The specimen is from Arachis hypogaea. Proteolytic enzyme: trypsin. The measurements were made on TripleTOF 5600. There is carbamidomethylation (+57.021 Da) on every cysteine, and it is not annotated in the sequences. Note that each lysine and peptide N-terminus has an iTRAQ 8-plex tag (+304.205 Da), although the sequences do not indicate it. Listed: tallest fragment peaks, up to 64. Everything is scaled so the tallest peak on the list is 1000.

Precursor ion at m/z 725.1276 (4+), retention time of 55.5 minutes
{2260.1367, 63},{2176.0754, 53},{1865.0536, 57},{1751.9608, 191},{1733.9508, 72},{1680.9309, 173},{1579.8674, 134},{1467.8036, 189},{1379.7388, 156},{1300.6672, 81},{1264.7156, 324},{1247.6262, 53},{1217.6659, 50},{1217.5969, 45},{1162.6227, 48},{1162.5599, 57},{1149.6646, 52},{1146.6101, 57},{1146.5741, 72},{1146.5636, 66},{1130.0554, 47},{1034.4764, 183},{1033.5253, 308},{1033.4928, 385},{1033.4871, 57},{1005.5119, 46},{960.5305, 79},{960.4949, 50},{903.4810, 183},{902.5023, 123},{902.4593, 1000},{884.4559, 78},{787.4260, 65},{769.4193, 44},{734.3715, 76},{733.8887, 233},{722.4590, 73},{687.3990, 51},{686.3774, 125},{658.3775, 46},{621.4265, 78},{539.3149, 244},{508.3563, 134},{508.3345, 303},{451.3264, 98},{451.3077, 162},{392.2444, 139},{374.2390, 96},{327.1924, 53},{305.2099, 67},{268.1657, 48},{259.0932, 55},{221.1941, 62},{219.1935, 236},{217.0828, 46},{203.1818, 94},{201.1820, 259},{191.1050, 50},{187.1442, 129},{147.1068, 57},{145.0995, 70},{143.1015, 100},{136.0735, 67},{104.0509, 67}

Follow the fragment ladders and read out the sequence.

The precursor ion at m/z 725.1276 carries charge 4+, so its neutral mass is 2896.481 Da.

y-ion ladder, read starting at the C-terminus, from H2O plus a proton (19.018):
y1 451.3264: +432.3086 = K(+304.21)
y2 508.3345: +57.0081 = G
y3 621.4265: +113.0920 = L/I
y4 722.4590: +101.0325 = T
y? 1264.7156: +542.2566 = an unresolved gap
y? 1379.7388: +115.0232 = a mass that would fit D
y? 1579.8674: +200.1286 = a gap that fits L/I + S, or T + V (order open)
y? 1680.9309: +101.0635 = T
y? 1751.9608: +71.0299 = A
y? 1865.0536: +113.0928 = L/I
Subtracting the last y ion from MH+: 1032.43 = an unresolved gap

b series from the N-terminal end, starting value H+ (1.007):
b1 392.2444: +391.2371 = S with the terminal +304.21
b2 539.3149: +147.0705 = F
b3 686.3774: +147.0625 = F
b4 787.4260: +101.0486 = T
b5 902.4593: +115.0333 = D
b6 1033.4928: +131.0335 = M
b7 1146.5741: +113.0813 = L/I
b8 1217.5969: +71.0228 = A

Putting the steps together: SFFTDMLAT(200.1286 Da)(115.0232 Da)(542.2566 Da)TLGK. This is not a full sequence. L = Leu or Ile.

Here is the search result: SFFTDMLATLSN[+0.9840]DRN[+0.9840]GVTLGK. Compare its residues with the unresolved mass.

200.1286: LS, 200.116 by calculation
115.0232: N[+0.9840], 115.027 by calculation
542.2566: DRN[+0.9840]GV, 542.245 by calculation
Its calculated mass is 2896.510 Da, and the precursor gives 2896.481.

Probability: 95%
Fragment assignments:
Imm-M	104.0509
int. TD	217.0828
intact tag	305.2099
b1	392.2444
y1	451.3264
y2	508.3345
b2	539.3149
y3	621.4265
a3	658.3775
b3	686.3774
y4	722.4590
y11^2	733.8887
b4-H2O	769.4193
b4	787.4260
b5-H2O	884.4559
b5	902.4593
b6	1033.4928
b18-H2O^2	1130.0554
b7	1146.5741
b8	1217.5969
y9	1264.7156
b9-H2O	1300.6672
y10	1379.7388
y12	1579.8674
y13	1680.9309
y14-H2O	1733.9508
y14	1751.9608
y15	1865.0536
b17	2176.0754